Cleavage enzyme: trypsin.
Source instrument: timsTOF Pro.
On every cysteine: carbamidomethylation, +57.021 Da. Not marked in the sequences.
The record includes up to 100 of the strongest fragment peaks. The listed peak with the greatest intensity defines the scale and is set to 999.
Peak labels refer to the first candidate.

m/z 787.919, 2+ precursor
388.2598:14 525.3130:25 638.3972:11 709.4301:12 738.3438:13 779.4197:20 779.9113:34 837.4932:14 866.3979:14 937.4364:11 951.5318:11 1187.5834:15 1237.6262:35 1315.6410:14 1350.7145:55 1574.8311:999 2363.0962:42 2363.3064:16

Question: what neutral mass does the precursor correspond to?
(m/z − 1.00728) × 2 = 1573.823 Da.

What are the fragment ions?
388.2598 -> y3, 525.3130 -> y4, 638.3972 -> y5, 709.4301 -> y6, 837.4932 -> y7, 951.5318 -> y8, 1237.6262 -> y11, 1350.7145 -> y12, 738.3438 -> b7, 866.3979 -> b8, 937.4364 -> b9, 1187.5834 -> b11, 1315.6410 -> b12, 1574.8311 -> prec

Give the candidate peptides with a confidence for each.
[Gln->pyro-Glu]-QILGDNNQALHQLK, very high, 99%

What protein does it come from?
Uncharacterized protein (LOC110530587, A0A8C7VW61, Oncorhynchus mykiss), residues 70 to 83; the same sequence is also encoded elsewhere (other genes: 2).